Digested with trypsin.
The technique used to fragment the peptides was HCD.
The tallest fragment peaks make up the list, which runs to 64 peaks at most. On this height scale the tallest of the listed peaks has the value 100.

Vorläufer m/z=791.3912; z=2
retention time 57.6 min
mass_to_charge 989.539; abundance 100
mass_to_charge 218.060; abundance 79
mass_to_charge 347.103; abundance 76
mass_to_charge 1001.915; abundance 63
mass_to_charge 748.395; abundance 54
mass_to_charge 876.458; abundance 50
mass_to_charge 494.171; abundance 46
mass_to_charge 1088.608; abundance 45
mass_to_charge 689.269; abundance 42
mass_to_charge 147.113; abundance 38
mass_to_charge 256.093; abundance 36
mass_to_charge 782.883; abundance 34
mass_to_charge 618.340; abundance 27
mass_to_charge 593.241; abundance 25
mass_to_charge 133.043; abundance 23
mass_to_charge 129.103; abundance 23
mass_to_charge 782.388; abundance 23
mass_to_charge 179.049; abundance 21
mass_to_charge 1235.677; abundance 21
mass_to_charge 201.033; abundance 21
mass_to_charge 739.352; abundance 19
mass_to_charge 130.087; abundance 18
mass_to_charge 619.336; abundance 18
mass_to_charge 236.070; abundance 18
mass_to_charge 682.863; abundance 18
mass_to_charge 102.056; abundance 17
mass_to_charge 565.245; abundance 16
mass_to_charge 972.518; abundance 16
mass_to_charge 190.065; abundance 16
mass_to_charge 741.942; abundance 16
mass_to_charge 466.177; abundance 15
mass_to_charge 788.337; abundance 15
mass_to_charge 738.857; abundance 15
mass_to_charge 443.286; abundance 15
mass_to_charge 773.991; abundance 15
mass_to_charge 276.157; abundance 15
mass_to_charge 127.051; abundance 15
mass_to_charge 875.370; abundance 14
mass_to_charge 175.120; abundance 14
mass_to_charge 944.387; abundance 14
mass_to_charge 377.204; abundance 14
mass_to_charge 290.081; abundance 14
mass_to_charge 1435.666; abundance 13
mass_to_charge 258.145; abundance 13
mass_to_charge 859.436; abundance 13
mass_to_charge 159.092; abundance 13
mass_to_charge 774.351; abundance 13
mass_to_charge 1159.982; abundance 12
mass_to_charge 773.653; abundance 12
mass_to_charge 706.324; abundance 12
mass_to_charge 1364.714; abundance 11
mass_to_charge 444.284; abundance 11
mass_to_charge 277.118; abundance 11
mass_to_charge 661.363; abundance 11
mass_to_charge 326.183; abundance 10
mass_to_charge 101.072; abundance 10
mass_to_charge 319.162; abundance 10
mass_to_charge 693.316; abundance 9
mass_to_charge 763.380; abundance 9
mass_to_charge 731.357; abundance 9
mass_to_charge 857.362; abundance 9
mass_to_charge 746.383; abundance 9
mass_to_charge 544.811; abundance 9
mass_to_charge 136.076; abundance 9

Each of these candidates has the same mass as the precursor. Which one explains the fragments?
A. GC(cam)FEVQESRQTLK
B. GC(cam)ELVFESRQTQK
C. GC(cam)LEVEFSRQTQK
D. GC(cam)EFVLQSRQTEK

D, i.e. GC(cam)EFVLQSRQTEK. Ion matches (b and y): 10 for A, 10 for B, 5 for C and 19 for D.

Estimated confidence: 0.99
Explained peaks:
mz,ion
147.113,y1
276.157,y2
377.204,y3
661.363,y5
748.395,y6
876.458,y7
989.539,y8
1088.608,y9
544.811,y9^2
1235.677,y10
618.340,y10^2
1364.714,y11
682.863,y11^2
218.060,b2
347.103,b3
494.171,b4
593.241,b5
706.324,b6
1435.666,b12
129.103,y1-18
130.087,y1-17
258.145,y2-18
859.436,y7-17
972.518,y8-17
190.065,a2
466.177,a4
565.245,a5
782.388,precursor-18^2
782.883,precursor-17^2
277.118,internal EF
290.081,internal C(cam)E
101.072,imm Q
102.056,imm E
133.043,imm C(cam)